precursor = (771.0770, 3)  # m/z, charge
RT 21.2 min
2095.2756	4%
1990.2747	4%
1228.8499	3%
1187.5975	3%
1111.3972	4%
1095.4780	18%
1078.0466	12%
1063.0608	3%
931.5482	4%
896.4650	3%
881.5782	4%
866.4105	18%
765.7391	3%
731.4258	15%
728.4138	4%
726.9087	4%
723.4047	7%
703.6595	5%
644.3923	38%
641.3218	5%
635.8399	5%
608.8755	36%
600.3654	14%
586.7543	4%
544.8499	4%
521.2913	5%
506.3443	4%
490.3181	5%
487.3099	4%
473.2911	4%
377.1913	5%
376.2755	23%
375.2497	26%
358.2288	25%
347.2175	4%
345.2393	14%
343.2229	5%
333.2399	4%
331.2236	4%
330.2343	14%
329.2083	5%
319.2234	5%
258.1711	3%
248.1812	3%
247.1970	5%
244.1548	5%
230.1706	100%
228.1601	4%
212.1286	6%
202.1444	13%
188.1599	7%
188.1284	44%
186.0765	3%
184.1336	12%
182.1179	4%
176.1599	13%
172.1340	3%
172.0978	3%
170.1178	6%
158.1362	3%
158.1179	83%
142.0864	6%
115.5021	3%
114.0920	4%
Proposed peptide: [+229.1629]-QYTEDNDQK[+229.1629]SPGNK[+229.1629]
ID confidence: 0.99
Modified residues: a TMT 6/10/11-plex tag on the N-terminus, a TMT 6/10/11-plex tag on K9 and a TMT 6/10/11-plex tag on K14 | Elemental formula: C90[13C]12H162N23[15N]3O34 | Calculated mass: 2310.2060 Da | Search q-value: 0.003 | Source protein: GATOR2 complex protein MIOS (Mios, Q8VE19) | Location: 435-448 | Neutral mass: 2310.209 Da | Residues whose order the peaks leave open: T3-D5, N6-D7, P11-G12
Fragment matches: 376.2755 -> y1, 490.3181 -> y2, 644.3923 -> y4, 731.4258 -> y5, 544.8499 -> y6^2, 608.8755 -> y7^2, 723.4047 -> y9^2, 358.2288 -> b1, 521.2913 -> b2, 866.4105 -> b5, 1095.4780 -> b7, 473.2911 -> y2-17, 600.3654 -> y7-17^2, 330.2343 -> a1, 230.1706 -> cleaved tag

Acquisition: Sample source (organism): Mus musculus. Sample details: strain: C57BL/6 background; material: tibialis anterior muscle; health: mixed: healthy and Duchenne muscular dystrophy models; time: 80 weeks of age; multiplexed genotypes: wild type, mdx, mdx52 (3 mice each); fraction: IEF fraction 56. Proteolytic enzyme: trypsin. Acquisition: HCD on Q Exactive.